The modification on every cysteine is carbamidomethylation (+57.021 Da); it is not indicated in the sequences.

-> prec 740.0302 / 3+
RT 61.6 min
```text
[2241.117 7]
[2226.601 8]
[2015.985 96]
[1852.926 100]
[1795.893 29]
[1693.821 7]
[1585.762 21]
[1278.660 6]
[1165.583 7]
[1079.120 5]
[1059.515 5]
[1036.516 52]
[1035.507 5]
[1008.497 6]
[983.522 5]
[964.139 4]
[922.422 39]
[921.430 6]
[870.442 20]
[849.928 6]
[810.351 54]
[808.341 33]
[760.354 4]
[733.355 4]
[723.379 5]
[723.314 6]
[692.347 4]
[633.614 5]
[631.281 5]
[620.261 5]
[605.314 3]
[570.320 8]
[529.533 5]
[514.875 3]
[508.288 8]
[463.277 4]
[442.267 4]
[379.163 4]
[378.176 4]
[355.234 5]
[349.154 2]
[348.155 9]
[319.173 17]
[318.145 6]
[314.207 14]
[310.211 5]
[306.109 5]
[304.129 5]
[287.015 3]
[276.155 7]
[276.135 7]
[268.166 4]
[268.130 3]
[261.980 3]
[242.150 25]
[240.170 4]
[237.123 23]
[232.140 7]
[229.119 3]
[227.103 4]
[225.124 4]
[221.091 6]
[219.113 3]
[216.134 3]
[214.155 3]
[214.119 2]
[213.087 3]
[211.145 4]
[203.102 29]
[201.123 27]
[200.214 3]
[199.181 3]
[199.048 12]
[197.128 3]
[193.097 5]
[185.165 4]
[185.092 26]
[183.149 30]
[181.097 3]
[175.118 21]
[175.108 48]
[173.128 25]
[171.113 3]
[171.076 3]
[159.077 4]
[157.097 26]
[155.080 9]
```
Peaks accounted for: int(GP) at 155.080, int(LS-CO) at 173.128, a(2)+ at 175.108, y(1)+ at 175.118, int(PL-CO) at 183.149, b(2)-H2O+ at 185.092, int(YG-CO) at 193.097, int(LS) at 201.123, b(2)+ at 203.102, int(PL) at 211.145, int(YG) at 221.091, y(2)+ at 232.140, int(GPL) at 268.166, int(YGP) at 318.145, b(3)-H2O+ at 348.155, y(3)-NH3+ at 378.176, y(4)+ at 508.288, y(9)++ at 570.320, y(11)++ at 692.347, y(6)+ at 723.379, y(14)++ at 849.928, y(7)+ at 870.442, y(8)+ at 983.522, y(17)++ at 1008.497, y(13)+ at 1585.762, y(15)+ at 1795.893, y(16)+ at 1852.926, y(17)+ at 2015.985
Candidate: TTYGPLSDEDRIFTNLYGR
Estimated probability: 99%
Mods: none
Calculated monoisotopic mass: 2217.0702 Da
Precursor mass error: -0.6 ppm
Intensity explained: 53%
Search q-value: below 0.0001
Protein match: NADH dehydrogenase [ubiquinone] flavoprotein 1, mitochondrial (A0A3Q0KC95)
Organism: Schistosoma mansoni
Observed mass: 2217.069 Da
Order taken from the database: S7-D8, E9-D10, T14-N15, L16-Y17

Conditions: The sample comes from Schistosoma mansoni. Sample conditions: material: esophageal fragment; time: adult, 45 days after mouse infection. Protease: trypsin.